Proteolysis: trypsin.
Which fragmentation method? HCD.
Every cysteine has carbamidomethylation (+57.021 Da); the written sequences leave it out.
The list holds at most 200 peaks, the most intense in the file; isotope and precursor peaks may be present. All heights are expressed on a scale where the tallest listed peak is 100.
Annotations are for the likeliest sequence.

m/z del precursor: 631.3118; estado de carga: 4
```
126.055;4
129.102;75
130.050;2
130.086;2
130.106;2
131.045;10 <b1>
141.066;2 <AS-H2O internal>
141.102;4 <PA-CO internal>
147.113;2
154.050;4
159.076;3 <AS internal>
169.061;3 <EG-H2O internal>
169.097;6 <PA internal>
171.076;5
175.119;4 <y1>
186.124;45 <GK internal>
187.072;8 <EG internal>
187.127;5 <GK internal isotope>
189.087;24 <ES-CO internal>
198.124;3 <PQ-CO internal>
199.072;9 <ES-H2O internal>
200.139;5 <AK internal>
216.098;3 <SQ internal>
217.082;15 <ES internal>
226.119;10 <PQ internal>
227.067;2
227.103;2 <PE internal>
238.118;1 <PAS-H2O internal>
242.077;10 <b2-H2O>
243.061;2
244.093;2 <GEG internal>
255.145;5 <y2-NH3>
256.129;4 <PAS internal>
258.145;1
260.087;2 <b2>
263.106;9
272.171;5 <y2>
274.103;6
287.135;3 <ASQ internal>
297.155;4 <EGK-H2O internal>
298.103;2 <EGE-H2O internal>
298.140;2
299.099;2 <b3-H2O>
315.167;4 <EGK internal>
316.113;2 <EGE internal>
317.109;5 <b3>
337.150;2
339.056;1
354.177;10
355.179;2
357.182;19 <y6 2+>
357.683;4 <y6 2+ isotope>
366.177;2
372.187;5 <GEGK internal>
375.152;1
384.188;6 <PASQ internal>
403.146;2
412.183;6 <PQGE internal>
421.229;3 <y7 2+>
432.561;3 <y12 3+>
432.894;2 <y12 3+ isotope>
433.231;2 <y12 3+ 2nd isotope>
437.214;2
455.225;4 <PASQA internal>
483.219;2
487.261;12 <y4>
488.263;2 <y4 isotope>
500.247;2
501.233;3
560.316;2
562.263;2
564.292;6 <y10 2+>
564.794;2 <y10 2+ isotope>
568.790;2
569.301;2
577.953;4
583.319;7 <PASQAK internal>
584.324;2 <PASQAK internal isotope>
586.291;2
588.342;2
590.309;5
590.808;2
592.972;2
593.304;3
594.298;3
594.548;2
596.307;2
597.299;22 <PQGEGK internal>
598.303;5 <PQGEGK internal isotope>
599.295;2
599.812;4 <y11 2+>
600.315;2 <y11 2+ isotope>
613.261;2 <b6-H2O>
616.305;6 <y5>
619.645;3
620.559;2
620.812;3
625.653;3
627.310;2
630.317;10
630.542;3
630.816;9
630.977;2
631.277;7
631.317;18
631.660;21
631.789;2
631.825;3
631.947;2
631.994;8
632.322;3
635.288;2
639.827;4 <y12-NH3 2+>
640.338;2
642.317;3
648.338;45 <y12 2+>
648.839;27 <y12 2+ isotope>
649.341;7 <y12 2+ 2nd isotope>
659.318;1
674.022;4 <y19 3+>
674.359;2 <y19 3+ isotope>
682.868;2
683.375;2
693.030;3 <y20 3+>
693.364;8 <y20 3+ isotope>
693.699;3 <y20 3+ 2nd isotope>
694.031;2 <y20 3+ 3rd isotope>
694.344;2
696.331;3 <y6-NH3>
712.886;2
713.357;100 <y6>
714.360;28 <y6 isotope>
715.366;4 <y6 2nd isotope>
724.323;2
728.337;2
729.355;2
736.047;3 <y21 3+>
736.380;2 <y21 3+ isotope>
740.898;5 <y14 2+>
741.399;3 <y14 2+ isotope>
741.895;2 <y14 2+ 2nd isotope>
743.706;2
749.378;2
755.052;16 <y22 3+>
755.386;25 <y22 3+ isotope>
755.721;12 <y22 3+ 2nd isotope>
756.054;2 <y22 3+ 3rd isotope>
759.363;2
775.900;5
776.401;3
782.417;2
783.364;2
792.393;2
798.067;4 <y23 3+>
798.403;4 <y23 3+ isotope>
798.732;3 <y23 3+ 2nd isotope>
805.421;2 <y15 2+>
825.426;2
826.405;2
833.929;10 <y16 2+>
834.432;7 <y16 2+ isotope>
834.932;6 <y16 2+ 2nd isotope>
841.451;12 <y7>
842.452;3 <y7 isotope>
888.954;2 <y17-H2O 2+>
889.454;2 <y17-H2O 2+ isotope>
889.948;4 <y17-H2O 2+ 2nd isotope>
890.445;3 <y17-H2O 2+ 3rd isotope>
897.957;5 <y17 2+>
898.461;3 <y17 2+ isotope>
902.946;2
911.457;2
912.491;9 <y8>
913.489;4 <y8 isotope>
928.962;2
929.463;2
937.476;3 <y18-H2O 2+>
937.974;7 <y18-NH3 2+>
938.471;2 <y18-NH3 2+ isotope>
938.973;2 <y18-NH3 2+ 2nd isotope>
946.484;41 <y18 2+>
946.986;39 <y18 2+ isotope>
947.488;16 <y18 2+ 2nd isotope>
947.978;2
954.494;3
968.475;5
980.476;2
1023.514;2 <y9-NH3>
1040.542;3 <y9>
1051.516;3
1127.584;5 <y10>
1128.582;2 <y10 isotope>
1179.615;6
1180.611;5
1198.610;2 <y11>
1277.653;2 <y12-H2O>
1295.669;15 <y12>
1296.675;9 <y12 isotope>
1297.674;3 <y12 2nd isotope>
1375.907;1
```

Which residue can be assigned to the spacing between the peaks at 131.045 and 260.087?
Gap of 129.042 observed, consistent with residue mass 129.043 for glutamate (E).

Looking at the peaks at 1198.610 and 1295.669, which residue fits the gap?
The gap amounts to 97.059; the matching residue is proline (P) at residue mass 97.053.

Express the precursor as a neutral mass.
2521.218 Da [(m/z − 1.00728) × 4].

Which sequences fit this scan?
- [+43.0058]-SEGEGKPQGEGKPASQAKPESQPR: 99%

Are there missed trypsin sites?
Missed sites: 0.

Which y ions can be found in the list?
y1, y2, y4, y5, y6, y7, y8, y9, y10, y11, y12, y14, y15, y16, y17, y18, y19, y20, y21, y22 and y23.

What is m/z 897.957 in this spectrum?
m/z 897.957 is labelled y17 2+, which refers to the last 17 residues (QGEGKPASQAKPESQPR), charge 2+.

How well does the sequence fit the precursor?
The computed m/z is 631.3112; the error is therefore +0.9 ppm.